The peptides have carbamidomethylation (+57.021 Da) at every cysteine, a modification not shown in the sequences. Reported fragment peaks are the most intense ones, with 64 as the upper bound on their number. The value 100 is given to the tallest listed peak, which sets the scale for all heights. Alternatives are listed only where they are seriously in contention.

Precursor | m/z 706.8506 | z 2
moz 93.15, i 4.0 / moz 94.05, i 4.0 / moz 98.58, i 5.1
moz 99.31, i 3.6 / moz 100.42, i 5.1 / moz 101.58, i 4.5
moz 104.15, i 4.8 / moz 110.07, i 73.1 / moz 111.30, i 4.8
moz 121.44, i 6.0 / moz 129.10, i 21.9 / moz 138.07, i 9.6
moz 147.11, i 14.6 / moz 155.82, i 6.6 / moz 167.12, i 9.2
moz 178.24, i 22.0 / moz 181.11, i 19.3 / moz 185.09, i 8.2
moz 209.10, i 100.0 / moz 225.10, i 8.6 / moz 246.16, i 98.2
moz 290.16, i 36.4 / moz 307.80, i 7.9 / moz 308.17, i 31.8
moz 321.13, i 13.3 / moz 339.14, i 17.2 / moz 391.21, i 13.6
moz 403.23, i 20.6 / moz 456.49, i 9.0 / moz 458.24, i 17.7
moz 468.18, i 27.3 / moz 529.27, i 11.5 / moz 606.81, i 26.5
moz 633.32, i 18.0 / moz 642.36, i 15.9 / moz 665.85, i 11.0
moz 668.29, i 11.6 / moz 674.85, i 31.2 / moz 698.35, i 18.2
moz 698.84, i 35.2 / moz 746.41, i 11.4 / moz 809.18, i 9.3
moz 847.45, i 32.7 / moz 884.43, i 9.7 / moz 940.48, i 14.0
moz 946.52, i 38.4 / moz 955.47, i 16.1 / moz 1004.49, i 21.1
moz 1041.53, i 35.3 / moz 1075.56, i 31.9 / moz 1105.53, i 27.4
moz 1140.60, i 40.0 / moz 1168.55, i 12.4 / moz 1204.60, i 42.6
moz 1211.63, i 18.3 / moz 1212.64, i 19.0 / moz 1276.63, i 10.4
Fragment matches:
246.16 → y2 +AR
458.24 → y4 +PD
529.27 → y5 +A
642.36 → y6 +I
1004.49 → y9 +SQM[+15.9949]
1105.53 → y10 +T
1204.60 → y11 +V
209.10 → b2 +HA
308.17 → b3 +V
884.43 → b8
955.47 → b9 +A
940.48 → y9-CH4SO
1140.60 → y11-CH4SO
290.16 → b3-H2O
391.21 → b4-H2O
181.11 → a2
674.85 → parent-CH4SO++
110.07 → immonium H
Best candidate: HAVTSQM[+15.9949]IAPDAR
Probability: 99%
PTMs: oxidation on M7
Calculated monoisotopic mass: 1411.6878 Da
Intensity explained: 52%
Cleavages seen: 7 of 12
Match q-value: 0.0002
Observed mass: 1411.687 Da

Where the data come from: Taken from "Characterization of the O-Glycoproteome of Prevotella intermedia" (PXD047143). Taxonomy: Prevotella intermedia ATCC 25611 = DSM 20706. The sample: strain: ATCC 25611. Peptides were generated by digestion with trypsin. The mass spectrometer was Orbitrap Fusion Lumos.